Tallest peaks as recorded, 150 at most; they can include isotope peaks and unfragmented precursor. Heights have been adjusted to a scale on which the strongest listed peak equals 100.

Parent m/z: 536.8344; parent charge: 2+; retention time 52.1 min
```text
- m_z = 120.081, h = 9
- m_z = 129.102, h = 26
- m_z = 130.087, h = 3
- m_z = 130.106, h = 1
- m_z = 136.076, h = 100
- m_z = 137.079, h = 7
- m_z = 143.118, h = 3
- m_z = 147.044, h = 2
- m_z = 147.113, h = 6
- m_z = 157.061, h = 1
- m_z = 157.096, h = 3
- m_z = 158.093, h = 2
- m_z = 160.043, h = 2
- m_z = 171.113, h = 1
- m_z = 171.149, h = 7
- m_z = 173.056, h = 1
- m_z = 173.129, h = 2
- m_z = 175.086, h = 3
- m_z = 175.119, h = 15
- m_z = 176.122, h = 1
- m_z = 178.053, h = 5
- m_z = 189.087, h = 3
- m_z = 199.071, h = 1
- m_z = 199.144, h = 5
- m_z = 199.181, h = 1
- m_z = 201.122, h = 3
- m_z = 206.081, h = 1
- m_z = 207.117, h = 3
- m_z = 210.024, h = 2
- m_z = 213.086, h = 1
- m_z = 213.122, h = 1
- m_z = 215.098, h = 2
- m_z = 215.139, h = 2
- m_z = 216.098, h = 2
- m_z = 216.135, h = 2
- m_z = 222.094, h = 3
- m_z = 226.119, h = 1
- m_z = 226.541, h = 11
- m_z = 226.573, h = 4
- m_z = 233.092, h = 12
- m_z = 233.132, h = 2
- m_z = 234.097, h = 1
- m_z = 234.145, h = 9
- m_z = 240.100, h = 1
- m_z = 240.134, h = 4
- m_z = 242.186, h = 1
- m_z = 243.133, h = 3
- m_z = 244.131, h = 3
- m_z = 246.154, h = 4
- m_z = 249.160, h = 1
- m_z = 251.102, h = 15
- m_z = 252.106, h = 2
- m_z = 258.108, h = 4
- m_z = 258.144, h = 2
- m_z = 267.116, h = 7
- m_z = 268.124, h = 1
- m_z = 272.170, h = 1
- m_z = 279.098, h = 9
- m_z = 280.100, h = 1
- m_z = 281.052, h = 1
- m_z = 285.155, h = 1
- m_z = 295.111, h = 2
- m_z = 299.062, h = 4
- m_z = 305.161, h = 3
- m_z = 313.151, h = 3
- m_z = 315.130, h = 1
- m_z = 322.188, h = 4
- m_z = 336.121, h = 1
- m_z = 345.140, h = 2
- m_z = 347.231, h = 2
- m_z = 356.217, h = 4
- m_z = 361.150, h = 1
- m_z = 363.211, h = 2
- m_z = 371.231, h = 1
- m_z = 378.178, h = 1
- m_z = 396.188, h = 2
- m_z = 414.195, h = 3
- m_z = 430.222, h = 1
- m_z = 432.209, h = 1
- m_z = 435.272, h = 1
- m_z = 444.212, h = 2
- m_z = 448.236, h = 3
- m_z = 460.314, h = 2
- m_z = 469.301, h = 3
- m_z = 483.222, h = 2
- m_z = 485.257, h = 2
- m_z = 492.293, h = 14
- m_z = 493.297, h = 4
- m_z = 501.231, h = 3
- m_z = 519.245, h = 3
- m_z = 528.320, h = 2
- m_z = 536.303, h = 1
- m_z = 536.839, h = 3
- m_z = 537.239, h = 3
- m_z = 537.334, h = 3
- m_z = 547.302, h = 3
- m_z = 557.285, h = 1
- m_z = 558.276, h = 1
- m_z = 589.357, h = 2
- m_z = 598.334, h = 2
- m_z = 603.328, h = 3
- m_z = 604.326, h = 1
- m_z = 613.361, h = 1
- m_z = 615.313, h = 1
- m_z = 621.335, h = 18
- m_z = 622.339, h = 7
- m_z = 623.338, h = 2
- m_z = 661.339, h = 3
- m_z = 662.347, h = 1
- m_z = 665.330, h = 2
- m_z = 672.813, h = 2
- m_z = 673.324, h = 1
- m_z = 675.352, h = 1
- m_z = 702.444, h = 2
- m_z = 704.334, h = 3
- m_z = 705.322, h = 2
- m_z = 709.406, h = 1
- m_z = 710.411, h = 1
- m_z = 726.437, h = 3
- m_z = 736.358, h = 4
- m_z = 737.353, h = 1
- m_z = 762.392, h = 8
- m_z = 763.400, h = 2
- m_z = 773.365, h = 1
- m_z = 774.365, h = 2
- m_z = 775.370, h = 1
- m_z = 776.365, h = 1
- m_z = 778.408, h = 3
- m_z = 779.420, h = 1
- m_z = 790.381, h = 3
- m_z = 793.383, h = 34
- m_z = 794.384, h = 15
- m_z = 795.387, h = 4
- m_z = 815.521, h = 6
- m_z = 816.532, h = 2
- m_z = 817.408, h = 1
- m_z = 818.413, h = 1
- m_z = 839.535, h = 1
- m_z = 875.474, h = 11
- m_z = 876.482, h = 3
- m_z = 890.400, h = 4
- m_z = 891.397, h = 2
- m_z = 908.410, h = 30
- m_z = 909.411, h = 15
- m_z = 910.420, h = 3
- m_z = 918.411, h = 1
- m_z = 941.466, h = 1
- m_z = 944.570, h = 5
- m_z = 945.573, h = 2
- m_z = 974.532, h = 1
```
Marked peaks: 147.113 (y1), 234.145 (y2), 347.231 (y3), 460.314 (y4), 589.357 (y5), 702.444 (y6), 815.521 (y7), 944.570 (y8), 258.144 (b2), 371.231 (b3), 613.361 (b5), 726.437 (b6), 839.535 (b7), 129.102 (y1-H2O), 130.087 (y1-NH3), 216.135 (y2-H2O), 240.134 (b2-H2O), 709.406 (b6-NH3), 528.320 (p-NH3²⁺), 536.839 (p²⁺), 130.106 (y1-H2O iso1), 816.532 (y7 iso1), 945.573 (y8 iso1)
Candidate sequences: {"KELIELISK": "probable, 90%"}
Modified residues: none
Chemical formula: C49H89N11O15
Monoisotopic mass: 1071.6540 Da
Precursor error: +0.3 ppm
Intensity explained: 14%
Source protein: Haloacid dehalogenase superfamily enzyme, subfamily IA (Ferpe_1447, H9UDC3)
Location: 110-118
Protein's organism: Fervidobacterium pennivorans
Probably co-isolated: YDGDEGLFR, charge 2, m/z 536.24; its peaks: 175.119 (y1), 279.098 (b2), 322.188 (y2), 336.121 (b3), 435.272 (y3), 492.293 (y4), 621.335 (y5), 793.383 (y7), 908.410 (y8)

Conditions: The sample originates from Fervidobacterium pennivorans DSM 9078. Conditions of this sample: strain: DSM 9078; genome: CP003260. Digested with trypsin. Acquisition was done on Orbitrap Exploris 480.